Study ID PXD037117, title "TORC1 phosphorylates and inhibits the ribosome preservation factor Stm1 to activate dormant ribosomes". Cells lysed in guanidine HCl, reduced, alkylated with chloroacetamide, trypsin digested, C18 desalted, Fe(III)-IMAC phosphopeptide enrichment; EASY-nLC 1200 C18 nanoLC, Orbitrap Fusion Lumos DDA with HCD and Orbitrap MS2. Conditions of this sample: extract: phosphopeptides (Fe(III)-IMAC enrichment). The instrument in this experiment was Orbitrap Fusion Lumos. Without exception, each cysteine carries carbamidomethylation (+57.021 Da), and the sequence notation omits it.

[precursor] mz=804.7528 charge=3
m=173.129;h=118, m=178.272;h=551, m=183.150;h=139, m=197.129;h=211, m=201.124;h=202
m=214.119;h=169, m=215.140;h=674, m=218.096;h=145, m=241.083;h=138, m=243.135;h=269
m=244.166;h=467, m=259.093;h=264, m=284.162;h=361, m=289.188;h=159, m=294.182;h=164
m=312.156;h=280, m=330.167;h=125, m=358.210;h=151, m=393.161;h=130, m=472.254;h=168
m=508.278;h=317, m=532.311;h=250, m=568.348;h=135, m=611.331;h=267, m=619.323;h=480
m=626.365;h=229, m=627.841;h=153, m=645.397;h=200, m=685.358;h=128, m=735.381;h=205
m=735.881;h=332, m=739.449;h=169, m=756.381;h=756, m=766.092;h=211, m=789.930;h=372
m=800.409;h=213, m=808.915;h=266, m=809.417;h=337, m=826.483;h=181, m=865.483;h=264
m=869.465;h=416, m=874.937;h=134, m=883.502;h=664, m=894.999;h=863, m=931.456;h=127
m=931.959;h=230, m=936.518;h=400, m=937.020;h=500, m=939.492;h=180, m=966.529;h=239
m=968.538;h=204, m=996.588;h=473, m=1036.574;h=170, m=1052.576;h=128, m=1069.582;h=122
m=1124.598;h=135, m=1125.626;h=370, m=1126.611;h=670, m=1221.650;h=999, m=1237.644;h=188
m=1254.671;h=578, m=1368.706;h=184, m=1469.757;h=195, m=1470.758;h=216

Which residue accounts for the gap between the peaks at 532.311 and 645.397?
Observed 113.086, residue mass 113.084, matched to leucine or isoleucine (L/I).

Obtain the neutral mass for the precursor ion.
M = (m/z − 1.00728) × 3 = 2411.237 Da.

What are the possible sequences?
ELSLT(+79.97)PITGAKPSATGYLGSVAAK 0.98

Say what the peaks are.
[(289.188, "y3"), (532.311, "y6"), (645.397, "y7"), (865.483, "y9"), (966.529, "y10"), (1124.598, "y12"), (1221.650, "y13"), (611.331, "y13^2+"), (789.930, "y17^2+"), (894.999, "y19^2+"), (243.135, "b2"), (330.167, "b3"), (201.124, "y2-NH3"), (936.518, "y20-H3PO4^2+"), (1036.574, "y22-H3PO4^2+"), (312.156, "b3-H2O"), (215.140, "a2"), (358.210, "internal TGAK"), (568.348, "internal PITGAK"), (937.020, "y20-H3PO4^2+ iso1")]

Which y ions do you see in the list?
y3, y6, y7, y9, y10, y12, y13, y17 and y19.

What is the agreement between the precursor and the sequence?
The computed m/z is 804.7522; the error is therefore +0.7 ppm.

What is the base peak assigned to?
m/z 1221.650: y13, the last 13 residues (PSATGYLGSVAAK), charge 1+.

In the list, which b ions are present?
b2 and b3.